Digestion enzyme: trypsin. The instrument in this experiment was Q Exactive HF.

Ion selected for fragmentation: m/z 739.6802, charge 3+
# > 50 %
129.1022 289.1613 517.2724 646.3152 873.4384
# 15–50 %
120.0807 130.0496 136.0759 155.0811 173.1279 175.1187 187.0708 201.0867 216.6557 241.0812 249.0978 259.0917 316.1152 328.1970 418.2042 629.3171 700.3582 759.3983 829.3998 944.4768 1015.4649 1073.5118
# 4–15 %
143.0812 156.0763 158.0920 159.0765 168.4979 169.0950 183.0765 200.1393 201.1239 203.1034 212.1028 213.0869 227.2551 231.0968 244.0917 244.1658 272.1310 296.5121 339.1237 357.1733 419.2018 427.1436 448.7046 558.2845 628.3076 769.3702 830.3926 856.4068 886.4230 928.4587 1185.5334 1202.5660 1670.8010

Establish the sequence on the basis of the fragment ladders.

Charge 3+ and m/z 739.6802 put the neutral mass of the precursor at 2216.019 Da.

y ions, from the C-terminus, starting at water plus a proton (19.018):
y1 175.1187: +156.1009 = R
y2 289.1613: +114.0426 = N
y3 418.2042: +129.0429 = E
y4 517.2724: +99.0682 = V
y5 646.3152: +129.0428 = E
y6 759.3983: +113.0831 = L/I
y7 873.4384: +114.0401 = N
y8 944.4768: +71.0384 = A
y9 1073.5118: +129.0350 = E
y10 1202.5660: +129.0542 = E
Difference between MH+ and the last y ion: 1014.46 = an unassigned stretch

b series, read from the N-terminus, beginning at a proton (1.007):
b(n) 328.1970: +327.1897 = an unassigned stretch
b(n) 558.2845: +230.0875 = possibly E + T (order not shown)
b(n) 629.3171: +71.0326 = A
b(n) 700.3582: +71.0411 = A
b(n) 829.3998: +129.0416 = E
b(n) 886.4230: +57.0232 = G
b(n) 1015.4649: +129.0419 = E

Partial sequence: [327.1897 Da][230.0875 Da]AAEGEEEANLEVENR. Each L may be isoleucine.

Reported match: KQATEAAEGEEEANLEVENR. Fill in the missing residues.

KQA weighs 327.191, for the gap of 327.1897.
TE weighs 230.090, for the gap of 230.0875.
The peptide's calculated mass is 2216.019 Da.

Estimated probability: 0.99
Ion assignments: [(646.32, "y5+"), (517.27, "y4+"), (873.44, "y7+"), (289.16, "y2+"), (759.40, "y6+"), (175.12, "y1+"), (418.20, "y3+"), (944.48, "y8+"), (241.08, "int(EE-H2O)"), (629.32, "b6+"), (187.07, "int(EG)"), (1073.51, "y9+"), (1015.46, "b10+"), (259.09, "int(EE)"), (700.36, "b7+"), (120.08, "b2-H2O++"), (328.20, "b3+"), (829.40, "b8+"), (316.12, "int(EGE)"), (201.09, "int(EA)"), (628.31, "y5-H2O+"), (856.41, "y7-NH3+"), (558.28, "b5+"), (159.08, "int(EG-CO)"), (244.09, "int(EN)"), (158.09, "y1-NH3+"), (1185.53, "y10-NH3+"), (272.13, "y2-NH3+"), (886.42, "b9+"), (1202.57, "y10+"), (203.10, "int(TE-CO)"), (183.08, "int(EA-H2O)"), (231.10, "int(TE)"), (357.17, "int(NLE)"), (213.09, "int(TE-H2O)"), (143.08, "int(AA)")]